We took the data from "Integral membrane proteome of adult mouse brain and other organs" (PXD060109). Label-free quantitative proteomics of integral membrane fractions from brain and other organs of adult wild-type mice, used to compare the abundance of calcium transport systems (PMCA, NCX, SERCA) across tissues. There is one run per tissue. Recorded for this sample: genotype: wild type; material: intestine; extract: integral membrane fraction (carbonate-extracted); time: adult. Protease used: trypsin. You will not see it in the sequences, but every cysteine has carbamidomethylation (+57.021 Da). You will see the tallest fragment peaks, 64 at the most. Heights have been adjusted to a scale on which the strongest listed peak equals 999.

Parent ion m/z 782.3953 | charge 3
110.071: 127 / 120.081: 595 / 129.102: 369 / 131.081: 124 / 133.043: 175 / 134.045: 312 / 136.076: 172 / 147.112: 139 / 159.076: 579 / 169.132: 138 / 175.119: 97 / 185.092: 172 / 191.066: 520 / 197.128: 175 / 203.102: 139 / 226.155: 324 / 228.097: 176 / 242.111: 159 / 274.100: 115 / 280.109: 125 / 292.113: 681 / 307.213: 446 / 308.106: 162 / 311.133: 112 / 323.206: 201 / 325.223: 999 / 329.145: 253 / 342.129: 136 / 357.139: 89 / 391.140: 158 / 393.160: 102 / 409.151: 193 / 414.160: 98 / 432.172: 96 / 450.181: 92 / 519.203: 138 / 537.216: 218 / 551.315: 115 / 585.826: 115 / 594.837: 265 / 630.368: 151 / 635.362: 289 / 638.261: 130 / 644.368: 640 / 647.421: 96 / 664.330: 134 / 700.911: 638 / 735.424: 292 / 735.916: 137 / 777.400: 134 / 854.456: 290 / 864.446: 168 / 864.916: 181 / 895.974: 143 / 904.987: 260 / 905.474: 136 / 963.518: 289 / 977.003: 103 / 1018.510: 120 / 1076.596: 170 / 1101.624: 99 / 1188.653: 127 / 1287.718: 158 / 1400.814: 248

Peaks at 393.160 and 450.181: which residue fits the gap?
Difference 57.021, in line with glycine (G) (residue mass 57.021).

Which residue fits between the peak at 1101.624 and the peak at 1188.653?
The match is serine (S): gap 87.029, residue mass 87.032.

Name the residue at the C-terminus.
That is aspartate (D).

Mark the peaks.
y1 +D	134.045
y2 +G	191.066
y3 +T	292.113
y4 +T	393.160
y5 +G	450.181
y6 +S	537.216
y7 +T	638.261
b2 +KP	226.155
b3 +V	325.223
b6 +PPK	647.421
b10	1101.624
b10++	551.315
b11 +S	1188.653
b11++	594.837
b12 +V	1287.718
b12++	644.368
b13 +I	1400.814
b13++	700.911
b15++ +CF	854.456
b16++ +T	904.987
b18++ +SG	977.003
y3-H2O	274.100
y5-H2O	432.172
y6-H2O	519.203
b3-H2O	307.213
b11-H2O++	585.826
b12-H2O++	635.362
b16-H2O++	895.974
b19-H2O++	1018.510
internal GT-CO	131.081
internal GT	159.076
internal PV-CO	169.132
internal TT-H2O	185.092
internal PV	197.128
internal TT	203.102
internal CF-CO	280.109
internal CF	308.106
internal PPK	323.206
internal PED	342.129
internal CFT-H2O	391.140
internal CFT	409.151
internal PPKPED	664.330
imm(F)	120.081
imm(C(cam))	133.043

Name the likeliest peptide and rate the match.
KPVPPKPEDLSVICFTSGTTGD 99%

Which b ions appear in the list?
b2, b3, b6, b10, b11, b12, b13, b15, b16 and b18.

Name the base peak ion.
That's b3 at m/z 325.223, in other words the first 3 residues (KPV), charge 1+.

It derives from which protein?
Long-chain-fatty-acid--CoA ligase 5 (Acsl5, Q8JZR0), residues 246 to 267.

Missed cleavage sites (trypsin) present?
Missed sites: 0.